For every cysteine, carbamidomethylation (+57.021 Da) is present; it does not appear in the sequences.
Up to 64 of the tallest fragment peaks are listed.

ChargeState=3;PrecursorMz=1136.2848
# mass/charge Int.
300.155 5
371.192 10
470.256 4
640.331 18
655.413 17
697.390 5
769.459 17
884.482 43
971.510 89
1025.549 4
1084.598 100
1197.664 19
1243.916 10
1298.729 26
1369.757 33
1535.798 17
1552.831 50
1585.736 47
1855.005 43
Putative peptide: GAEIVNLTGGLATNQIPTTSVATLISDNPAQLVK
Probability correct: 0.90
Mods: none
Elemental formula: C148H252N40O51
Monoisotopic mass: 3405.8355 Da
Intensity explained: 87%
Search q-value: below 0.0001
Protein: Dipeptidase (PP_0203, Q88RC9)
Location: 294-327
Taxon: Pseudomonas putida
Measured neutral mass: 3405.833 Da
Order not fixed by the main ion series: G1-I4, N6-L7, T8-L11, A12-T13, N14-I16, P17-V21, T23-L24, P29-K34
Explained peaks: 300.16 (PTT internal), 371.19 (b4), 470.26 (b5), 655.41 (y6), 697.39 (b7), 769.46 (y7), 884.48 (y8), 971.51 (y9), 1025.55 (b11), 1084.60 (y10), 1197.66 (b13), 1298.73 (y12), 1369.76 (y13), 1535.80 (b16-NH3), 1552.83 (b16), 1855.01 (y18)

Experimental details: organism=Pseudomonas putida KT2440. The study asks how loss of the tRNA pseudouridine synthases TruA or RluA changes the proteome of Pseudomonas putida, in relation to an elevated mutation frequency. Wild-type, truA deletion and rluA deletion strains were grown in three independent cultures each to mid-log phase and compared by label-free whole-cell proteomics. Conditions of this sample: strain: PaW85 (KT2440 isogenic); material: whole cells; genotype: truA deletion; medium: M9 glucose + casamino acids; time: mid-log phase. Protein cleavage by trypsin. The mass spectrometer used for acquisition was LTQ Orbitrap XL.